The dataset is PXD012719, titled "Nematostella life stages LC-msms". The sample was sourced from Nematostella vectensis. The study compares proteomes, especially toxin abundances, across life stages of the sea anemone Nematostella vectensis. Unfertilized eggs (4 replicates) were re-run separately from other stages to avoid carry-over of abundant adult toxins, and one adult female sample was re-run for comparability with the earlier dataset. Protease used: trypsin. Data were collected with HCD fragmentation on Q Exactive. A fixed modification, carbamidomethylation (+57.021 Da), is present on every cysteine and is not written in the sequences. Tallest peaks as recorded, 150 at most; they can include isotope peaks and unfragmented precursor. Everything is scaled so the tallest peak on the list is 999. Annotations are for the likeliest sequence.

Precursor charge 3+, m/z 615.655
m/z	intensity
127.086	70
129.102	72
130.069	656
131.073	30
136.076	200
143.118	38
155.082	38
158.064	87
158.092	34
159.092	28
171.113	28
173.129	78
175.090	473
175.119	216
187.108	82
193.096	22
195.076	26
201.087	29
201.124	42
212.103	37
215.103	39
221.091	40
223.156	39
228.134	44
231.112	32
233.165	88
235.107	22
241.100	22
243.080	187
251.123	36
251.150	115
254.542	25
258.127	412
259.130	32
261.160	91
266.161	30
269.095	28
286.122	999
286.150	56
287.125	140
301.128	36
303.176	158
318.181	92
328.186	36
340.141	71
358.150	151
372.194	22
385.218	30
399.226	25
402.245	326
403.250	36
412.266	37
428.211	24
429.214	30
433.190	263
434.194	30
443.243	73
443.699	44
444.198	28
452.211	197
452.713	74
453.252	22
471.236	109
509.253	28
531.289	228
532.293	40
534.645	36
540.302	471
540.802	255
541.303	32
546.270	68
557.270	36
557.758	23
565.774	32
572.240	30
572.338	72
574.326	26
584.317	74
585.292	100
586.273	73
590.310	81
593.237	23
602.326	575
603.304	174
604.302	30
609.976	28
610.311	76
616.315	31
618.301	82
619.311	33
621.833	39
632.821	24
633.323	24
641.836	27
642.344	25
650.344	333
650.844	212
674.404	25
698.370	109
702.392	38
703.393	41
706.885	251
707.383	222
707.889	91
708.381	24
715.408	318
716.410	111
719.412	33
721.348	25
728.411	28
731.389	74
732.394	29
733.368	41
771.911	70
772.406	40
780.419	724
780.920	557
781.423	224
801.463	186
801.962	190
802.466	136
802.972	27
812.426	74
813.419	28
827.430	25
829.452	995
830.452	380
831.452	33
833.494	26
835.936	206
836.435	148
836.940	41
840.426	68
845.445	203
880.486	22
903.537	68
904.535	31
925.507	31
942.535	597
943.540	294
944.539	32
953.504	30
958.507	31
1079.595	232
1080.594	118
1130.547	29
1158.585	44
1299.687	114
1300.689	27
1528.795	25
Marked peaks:
175.119 y1
303.176 y3
402.245 y4
531.289 y5
602.326 y6
715.408 y7
829.452 y8
942.535 y9
1079.595 y10
540.302 y10 2+
621.833 y11 2+
1299.687 y12
650.344 y12 2+
706.885 y13 2+
780.419 y14 2+
158.064 b1
286.122 b2
433.190 b3
546.270 b4
452.211 b7 2+
1130.547 b9
565.774 b9 2+
158.092 y1-NH3
286.150 y3-NH3
385.218 y4-NH3
584.317 y6-H2O
812.426 y8-NH3
925.507 y9-NH3
641.836 y12-NH3 2+
771.911 y14-NH3 2+
269.095 b2-NH3
585.292 b5-H2O
586.273 b5-NH3
443.699 b7-NH3 2+
130.069 a1
258.127 a2
609.976 parent-NH3 3+
143.118 LG-CO internal
171.113 LG internal
193.096 GY-CO internal
201.087 AE internal
221.091 GY internal
223.156 HL-CO internal
228.134 LN internal
233.165 FL-CO internal
251.150 HL internal
261.160 FL internal
301.128 YH internal
318.181 FLG internal
358.150 GYH internal
428.211 NIAE internal
471.236 LGYH internal
136.076 Imm-Y
131.073 a1 iso1
259.130 a2 iso1
287.125 b2 iso1
403.250 y4 iso1
434.194 b3 iso1
444.198 b7-NH3 2+ iso1
452.713 b7 2+ iso1
532.293 y5 iso1
540.802 y10 2+ iso1
541.303 y10 2+ iso2
650.844 y12 2+ iso1
707.383 y13 2+ iso1
707.889 y13 2+ iso2
716.410 y7 iso1
772.406 y14-NH3 2+ iso1
780.920 y14 2+ iso1
781.423 y14 2+ iso2
830.452 y8 iso1
831.452 y8 iso2
943.540 y9 iso1
944.539 y9 iso2
1080.594 y10 iso1
1300.689 y12 iso1
Plausible peptides:
1. [Delta:H(2)C(2)]-MQFLGYHLNIAEVGAR (prob. 0.85)
Modified residues: an acetaldehyde adduct on the N-terminus; Matched intensity: 74%; Backbone bonds with an ion: 14 of 15; Protein's organism: Nematostella vectensis; Measured neutral mass: 1843.943 Da; Order not shown by the fragments: G14-A15